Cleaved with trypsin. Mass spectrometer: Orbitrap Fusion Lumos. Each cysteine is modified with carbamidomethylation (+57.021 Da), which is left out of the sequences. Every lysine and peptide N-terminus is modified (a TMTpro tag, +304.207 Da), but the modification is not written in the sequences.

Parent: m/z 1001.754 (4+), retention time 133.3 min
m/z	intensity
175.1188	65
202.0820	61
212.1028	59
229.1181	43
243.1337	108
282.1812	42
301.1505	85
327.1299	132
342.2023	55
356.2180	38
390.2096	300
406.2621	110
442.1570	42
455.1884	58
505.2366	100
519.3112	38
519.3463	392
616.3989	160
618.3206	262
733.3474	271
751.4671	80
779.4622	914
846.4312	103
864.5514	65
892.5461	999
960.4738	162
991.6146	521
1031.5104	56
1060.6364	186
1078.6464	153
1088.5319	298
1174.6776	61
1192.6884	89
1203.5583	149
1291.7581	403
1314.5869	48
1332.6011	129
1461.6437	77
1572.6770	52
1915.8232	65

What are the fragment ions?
[(175.1188, "y1 +R"), (390.2096, "y3 +SQ"), (505.2366, "y4 +D"), (618.3206, "y5 +L"), (733.3474, "y6 +D"), (846.4312, "y7 +I"), (960.4738, "y8 +N"), (1031.5104, "y9 +A"), (1088.5319, "y10 +G"), (1203.5583, "y11 +D"), (1332.6011, "y12 +E"), (1461.6437, "y13 +E"), (1915.8232, "y17"), (406.2621, "b1 +T"), (519.3463, "b2 +L"), (616.3989, "b3 +P"), (779.4622, "b4 +Y"), (892.5461, "b5 +L"), (991.6146, "b6 +V"), (1078.6464, "b7 +S"), (1192.6884, "b8 +N"), (1291.7581, "b9 +V"), (301.1505, "y5-NH3++"), (1314.5869, "y12-H2O"), (1572.6770, "y14-NH3"), (1060.6364, "b7-H2O"), (1174.6776, "b8-H2O"), (751.4671, "a4"), (864.5514, "a5"), (202.0820, "int. SN"), (212.1028, "int. PN"), (229.1181, "int. LD"), (243.1337, "int. IE"), (327.1299, "int. DPN"), (342.2023, "int. VIE"), (356.2180, "int. IEL"), (442.1570, "int. DPND"), (455.1884, "int. PNDQ")]

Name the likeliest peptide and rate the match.
1. TLPYLVSNVIELLDVDPNDQEEDGANIDLDSQR [confident, 99%]